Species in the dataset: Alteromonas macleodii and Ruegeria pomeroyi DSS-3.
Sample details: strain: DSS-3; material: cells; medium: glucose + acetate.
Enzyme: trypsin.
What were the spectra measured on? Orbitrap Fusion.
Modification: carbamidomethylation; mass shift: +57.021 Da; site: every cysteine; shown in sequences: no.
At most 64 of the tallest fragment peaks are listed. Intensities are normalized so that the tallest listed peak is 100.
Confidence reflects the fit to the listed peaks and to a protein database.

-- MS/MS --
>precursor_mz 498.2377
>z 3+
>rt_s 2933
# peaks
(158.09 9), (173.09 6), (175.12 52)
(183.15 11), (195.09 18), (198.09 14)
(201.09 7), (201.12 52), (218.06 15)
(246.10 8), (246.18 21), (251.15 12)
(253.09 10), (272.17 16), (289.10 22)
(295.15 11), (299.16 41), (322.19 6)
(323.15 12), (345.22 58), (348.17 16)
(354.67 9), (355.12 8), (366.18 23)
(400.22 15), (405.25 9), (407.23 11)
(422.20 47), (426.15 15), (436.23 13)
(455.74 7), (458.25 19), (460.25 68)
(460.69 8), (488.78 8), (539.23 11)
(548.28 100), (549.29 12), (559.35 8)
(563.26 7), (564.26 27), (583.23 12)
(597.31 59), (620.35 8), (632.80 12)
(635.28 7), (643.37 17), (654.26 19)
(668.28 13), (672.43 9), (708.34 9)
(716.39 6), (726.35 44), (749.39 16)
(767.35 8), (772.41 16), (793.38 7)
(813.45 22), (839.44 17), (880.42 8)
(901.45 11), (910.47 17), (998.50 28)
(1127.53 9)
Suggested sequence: DLHGCALEHDAVR 99%
Error: +1.6 ppm | Bonds covered: 9 of 12 | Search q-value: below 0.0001 | Protein match: Cysteine desulfurase (SPO2024, V5UYX4) | Protein positions: 81-93 | Neutral mass: 1491.691 Da | Residues whose order the peaks leave open: D1-L2, G4-C5, A11-V12
Annotation: y1 (175.12), y3 (345.22), y4 (460.25), y5 (597.31), y5++ (299.16), y6 (726.35), y7 (839.44), y8 (910.47), y8++ (455.74), y10 (1127.53), y10++ (564.26), y11++ (632.80), y11+++ (422.20), b3 (366.18), b5 (583.23), b6 (654.26), b7 (767.35), y1-NH3 (158.09), y6-H2O (708.34), y6-H2O++ (354.67), b3-H2O (348.17), a2 (201.12), int(HG) (195.09), int(GC) (218.06), int(LH) (251.15), int(HD) (253.09), int(GCA) (289.10), int(HGC) (355.12), int(HGCA) (426.15)